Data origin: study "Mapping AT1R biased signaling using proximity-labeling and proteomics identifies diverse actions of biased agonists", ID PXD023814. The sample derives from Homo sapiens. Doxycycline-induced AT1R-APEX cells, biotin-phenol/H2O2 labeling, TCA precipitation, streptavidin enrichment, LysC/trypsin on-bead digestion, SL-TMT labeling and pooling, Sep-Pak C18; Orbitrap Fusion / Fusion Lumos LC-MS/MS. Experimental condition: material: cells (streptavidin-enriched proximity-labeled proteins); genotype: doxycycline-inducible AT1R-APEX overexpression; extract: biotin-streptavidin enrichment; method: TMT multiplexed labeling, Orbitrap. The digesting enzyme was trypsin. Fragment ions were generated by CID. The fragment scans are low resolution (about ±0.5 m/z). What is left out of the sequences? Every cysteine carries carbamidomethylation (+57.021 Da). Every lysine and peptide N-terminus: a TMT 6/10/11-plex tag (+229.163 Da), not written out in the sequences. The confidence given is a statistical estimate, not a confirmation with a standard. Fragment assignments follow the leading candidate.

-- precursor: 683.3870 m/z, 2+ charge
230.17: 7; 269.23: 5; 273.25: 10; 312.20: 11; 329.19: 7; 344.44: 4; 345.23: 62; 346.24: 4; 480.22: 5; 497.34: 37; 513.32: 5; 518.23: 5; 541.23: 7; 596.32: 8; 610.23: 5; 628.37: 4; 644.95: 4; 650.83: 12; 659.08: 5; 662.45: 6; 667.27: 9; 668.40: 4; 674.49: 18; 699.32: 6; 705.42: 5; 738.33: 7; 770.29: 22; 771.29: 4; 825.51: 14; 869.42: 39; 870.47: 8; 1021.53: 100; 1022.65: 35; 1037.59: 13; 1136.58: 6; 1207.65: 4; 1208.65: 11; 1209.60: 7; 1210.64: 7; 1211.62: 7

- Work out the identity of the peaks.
  y3 (329.19) | y5 (497.34) | y6 (596.32) | y7 (667.27) | y8 (738.33) | y9 (825.51) | y11 (1021.53) | b1 (345.23) | b3 (541.23) | b4 (628.37) | b5 (699.32) | b6 (770.29) | b7 (869.42) | b9 (1037.59) | y3-NH3 (312.20) | y5-NH3 (480.22) | b4-H2O (610.23) | a3 (513.32) | precursor-H2O^2 (674.49) | y7 M+1 (668.40) | b6 M+1 (771.29) | b7 M+1 (870.47) | y11 M+1 (1022.65)

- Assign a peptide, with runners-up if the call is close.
  1) DPVSAAVPAPGR (99%)

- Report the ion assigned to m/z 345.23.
  m/z 345.23 is due to b1, that is, the first residue (D), charge 1+.

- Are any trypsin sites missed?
  The peptide contains none.

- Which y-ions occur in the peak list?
  y3, y5, y6, y7, y8, y9 and y11.

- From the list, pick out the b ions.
  b1, b3, b4, b5, b6, b7 and b9.